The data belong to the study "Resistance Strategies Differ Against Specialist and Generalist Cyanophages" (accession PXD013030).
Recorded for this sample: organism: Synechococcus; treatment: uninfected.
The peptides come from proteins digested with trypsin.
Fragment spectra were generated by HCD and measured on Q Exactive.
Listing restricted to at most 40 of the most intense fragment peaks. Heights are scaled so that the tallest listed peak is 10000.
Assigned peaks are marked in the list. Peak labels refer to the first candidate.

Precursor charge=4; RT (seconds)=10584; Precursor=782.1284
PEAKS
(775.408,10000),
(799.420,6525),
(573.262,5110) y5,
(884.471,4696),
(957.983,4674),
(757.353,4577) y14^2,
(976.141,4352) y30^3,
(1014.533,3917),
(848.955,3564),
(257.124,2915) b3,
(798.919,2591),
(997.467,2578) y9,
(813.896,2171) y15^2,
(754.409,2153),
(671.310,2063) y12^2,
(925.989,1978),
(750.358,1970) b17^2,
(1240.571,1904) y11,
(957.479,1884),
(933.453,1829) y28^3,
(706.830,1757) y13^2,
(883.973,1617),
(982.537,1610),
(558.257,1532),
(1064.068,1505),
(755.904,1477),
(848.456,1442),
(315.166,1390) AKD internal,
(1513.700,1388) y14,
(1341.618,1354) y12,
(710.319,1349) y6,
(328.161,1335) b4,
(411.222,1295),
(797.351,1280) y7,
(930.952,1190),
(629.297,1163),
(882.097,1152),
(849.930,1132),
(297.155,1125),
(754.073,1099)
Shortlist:
#1 [Carbamidomethyl]-AAGAGGGTTAKDELGNAITATGWLSSHPEGDR | 0.35
#2 none of these | 0.65
Precursor neutral mass: 3124.484 Da